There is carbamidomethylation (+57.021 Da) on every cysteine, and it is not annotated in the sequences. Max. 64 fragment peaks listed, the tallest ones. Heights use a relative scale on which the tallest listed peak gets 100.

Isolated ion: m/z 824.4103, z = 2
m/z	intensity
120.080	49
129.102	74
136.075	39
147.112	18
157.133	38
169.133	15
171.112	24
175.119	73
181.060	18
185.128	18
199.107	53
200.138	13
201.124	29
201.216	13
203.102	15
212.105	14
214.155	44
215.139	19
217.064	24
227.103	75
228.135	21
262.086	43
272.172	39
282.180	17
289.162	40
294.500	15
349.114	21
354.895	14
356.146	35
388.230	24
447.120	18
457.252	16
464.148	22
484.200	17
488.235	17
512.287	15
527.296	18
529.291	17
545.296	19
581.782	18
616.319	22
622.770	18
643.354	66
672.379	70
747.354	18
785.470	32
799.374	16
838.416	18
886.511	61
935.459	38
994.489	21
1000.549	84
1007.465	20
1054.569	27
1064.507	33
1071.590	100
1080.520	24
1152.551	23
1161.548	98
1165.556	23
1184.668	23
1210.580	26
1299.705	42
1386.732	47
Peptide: M(+15.99)NSDLANTLGNLVNR (prob. 99%)
Mods: oxidation on M1
Protein: Methionine--tRNA ligase (metG, B0MFJ8)
Observed mass: 1646.806 Da
Order not shown by the fragments: M1-N2, G10-L12
Explained peaks:
175.119,y1
262.086,b2
289.162,y2
349.114,b3
388.230,y3
447.120,b4-NH3
464.148,b4
527.296,y10-H2O²⁺
672.379,y6
785.470,y7
886.511,y8
1000.549,y9
1054.569,y10-NH3
1071.590,y10
1184.668,y11
1299.705,y12
1386.732,y13

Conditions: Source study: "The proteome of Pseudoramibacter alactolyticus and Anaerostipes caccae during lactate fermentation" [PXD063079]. Species in the dataset: Anaerostipes caccae and Pseudoramibacter alactolyticus. Digestion: trypsin. The instrument was Q Exactive, and the fragmentation method was HCD.